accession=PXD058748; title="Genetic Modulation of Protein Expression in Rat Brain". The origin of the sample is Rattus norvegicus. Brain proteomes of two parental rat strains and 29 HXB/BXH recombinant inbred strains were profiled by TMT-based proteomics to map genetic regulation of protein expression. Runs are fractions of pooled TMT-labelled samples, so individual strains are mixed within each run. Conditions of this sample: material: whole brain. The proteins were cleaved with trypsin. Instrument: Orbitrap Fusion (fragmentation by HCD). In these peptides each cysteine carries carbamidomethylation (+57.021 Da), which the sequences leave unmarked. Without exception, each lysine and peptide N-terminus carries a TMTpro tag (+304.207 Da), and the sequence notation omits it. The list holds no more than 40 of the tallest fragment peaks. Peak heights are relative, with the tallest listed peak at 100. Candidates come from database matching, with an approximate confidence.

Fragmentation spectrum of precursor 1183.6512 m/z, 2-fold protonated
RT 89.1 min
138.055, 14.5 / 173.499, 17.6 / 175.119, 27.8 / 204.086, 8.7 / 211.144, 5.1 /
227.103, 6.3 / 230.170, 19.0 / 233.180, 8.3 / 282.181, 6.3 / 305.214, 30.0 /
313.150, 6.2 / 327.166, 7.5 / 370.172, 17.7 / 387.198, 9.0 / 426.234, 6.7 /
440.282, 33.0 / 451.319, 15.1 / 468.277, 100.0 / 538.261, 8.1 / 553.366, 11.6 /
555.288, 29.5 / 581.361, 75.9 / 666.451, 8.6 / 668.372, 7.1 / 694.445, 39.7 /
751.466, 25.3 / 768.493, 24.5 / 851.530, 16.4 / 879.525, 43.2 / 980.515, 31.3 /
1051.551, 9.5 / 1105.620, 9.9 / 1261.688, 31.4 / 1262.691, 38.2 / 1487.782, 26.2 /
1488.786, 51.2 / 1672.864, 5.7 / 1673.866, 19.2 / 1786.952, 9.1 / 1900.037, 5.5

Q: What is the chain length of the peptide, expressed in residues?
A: 20 residues long.

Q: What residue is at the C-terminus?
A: R = arginine.

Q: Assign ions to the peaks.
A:
175.119: y1
387.198: y3
555.288: y5
668.372: y6
980.515: y10
1051.551: y11
1261.688: y13
1487.782: y15
1672.864: y17
468.277: b1
581.361: b2
694.445: b3
751.466: b4
879.525: b5
1105.620: b7
370.172: y3-NH3
538.261: y5-NH3
440.282: a1
553.366: a2
666.451: a3
851.530: a5
211.144: internal PL
227.103: internal PE
282.181: internal PLA
313.150: internal APGS
426.234: internal PGSAL
305.214: whole tag
1262.691: y13 isotope

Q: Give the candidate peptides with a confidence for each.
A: YLLGQPEPLAPGSALPAPDR
Confidence: secure, 99%
Alternative assignments: nothing close

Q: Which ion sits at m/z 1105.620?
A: The peak at m/z 1105.620 is the ion b7, which here means the first 7 residues (YLLGQPE), charge 1+.

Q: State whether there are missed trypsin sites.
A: Count: 0.